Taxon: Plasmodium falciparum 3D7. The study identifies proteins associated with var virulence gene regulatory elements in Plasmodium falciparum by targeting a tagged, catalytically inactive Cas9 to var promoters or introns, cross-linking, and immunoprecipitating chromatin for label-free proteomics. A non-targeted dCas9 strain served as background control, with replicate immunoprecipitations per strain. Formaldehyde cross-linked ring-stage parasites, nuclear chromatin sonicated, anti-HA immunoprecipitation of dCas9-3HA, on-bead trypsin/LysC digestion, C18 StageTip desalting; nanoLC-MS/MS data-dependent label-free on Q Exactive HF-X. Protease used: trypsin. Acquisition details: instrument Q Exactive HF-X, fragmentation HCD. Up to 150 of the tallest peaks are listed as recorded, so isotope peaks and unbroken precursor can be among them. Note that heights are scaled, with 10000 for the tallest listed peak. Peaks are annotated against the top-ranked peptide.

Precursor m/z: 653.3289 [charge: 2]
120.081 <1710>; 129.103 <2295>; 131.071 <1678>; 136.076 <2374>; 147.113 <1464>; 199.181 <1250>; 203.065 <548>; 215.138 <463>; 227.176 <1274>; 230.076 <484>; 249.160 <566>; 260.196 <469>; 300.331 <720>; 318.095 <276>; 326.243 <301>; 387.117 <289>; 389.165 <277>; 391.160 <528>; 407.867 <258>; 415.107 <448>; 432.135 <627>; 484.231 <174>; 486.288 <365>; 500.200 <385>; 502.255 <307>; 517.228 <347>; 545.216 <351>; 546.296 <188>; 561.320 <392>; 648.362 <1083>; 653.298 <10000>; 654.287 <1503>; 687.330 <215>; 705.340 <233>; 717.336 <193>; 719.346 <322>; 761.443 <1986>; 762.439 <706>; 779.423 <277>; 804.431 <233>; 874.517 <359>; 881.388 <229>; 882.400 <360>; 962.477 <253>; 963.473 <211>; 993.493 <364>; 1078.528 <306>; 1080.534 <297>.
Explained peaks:
129.103  y1-H2O
761.443  y7
147.113  y1
648.362  y6
432.135  b4
203.065  b2
260.196  y2
415.107  b4-NH3
561.320  y5
874.517  y8
545.216  b5
389.165  int(SSDV)
318.095  b3
Suggested sequence: SDDNILSSDVLK (0.99)
Calculated mass: 1304.6460 Da
Backbone bonds with an ion: 8 of 11
Protein's organism: Plasmodium falciparum
Measured neutral mass: 1304.643 Da